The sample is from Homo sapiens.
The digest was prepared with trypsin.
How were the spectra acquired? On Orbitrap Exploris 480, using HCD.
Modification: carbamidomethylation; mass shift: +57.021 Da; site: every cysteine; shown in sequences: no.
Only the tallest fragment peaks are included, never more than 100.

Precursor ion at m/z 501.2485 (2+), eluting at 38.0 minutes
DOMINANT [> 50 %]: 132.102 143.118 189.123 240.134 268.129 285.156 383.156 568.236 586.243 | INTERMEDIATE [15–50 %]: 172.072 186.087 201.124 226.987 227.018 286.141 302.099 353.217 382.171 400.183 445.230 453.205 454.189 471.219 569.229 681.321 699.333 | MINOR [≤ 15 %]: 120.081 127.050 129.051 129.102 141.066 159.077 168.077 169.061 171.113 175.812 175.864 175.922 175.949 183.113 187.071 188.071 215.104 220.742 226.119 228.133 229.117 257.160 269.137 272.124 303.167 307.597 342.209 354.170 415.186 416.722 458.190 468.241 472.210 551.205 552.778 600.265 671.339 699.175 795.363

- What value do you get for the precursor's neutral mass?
  From (m/z − 1.00728) × 2 we get 1000.482 Da.

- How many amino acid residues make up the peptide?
  Peptide length = 10 residues.

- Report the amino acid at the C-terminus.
  L/I (leucine or isoleucine).

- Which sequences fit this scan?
  QGVDADINGL - very high

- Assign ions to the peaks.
  - y1, 132.102
- y2, 189.123
- y3, 303.167
- b2, 186.087
- b3, 285.156
- b4, 400.183
- b5, 471.219
- b6, 586.243
- b7, 699.333
- y2-H2O, 171.113
- y3-NH3, 286.141
- b2-H2O, 168.077
- b2-NH3, 169.061
- b3-NH3, 268.129
- b4-H2O, 382.171
- b4-NH3, 383.156
- b5-H2O, 453.205
- b5-NH3, 454.189
- b6-H2O, 568.236
- b7-H2O, 681.321
- b8-H2O, 795.363
- a3, 257.160
- a7, 671.339
- internal DA-CO, 159.077
- internal NG, 172.072
- internal DA, 187.071
- internal DI-CO, 201.124
- internal VD, 215.104
- internal IN, 228.133
- internal DI, 229.117
- internal GVD, 272.124
- internal DAD, 302.099

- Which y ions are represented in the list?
  y1, y2 and y3.

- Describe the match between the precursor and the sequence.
  theoretical_mz=501.2485; error=-0.1 ppm.